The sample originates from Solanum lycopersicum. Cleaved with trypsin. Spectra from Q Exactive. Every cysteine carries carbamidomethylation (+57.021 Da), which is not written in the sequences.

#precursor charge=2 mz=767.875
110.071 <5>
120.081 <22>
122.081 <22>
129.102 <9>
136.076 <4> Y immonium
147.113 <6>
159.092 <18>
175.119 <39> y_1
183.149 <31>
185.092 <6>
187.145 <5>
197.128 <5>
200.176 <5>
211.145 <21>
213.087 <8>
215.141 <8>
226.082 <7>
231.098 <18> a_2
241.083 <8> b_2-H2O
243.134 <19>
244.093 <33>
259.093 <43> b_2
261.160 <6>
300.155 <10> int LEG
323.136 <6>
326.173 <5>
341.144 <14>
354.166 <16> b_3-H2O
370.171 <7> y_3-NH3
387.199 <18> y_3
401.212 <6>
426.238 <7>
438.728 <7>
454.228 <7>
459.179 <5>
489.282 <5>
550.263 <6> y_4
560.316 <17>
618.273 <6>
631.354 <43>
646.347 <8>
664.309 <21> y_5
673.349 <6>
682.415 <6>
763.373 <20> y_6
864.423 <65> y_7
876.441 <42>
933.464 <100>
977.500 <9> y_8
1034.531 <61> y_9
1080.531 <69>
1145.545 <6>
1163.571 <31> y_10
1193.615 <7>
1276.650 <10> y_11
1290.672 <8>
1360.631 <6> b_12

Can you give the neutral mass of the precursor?
1533.735 Da, calculated as (m/z − 1.00728) × 2.

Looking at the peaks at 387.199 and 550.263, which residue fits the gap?
The match is tyrosine (Y): gap 163.064, residue mass 163.063.

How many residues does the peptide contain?
13 residues long.

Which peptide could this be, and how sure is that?
EELEGLTVNYPDR [0.99]

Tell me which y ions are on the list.
y1, y3, y4, y5, y6, y7, y8, y9, y10 and y11.

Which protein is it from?
NADH-cytochrome b5 reductase (LOC101262269, A0A3Q7IM46), residues 198 to 210.

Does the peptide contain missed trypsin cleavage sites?
None.

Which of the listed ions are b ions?
b2 and b12.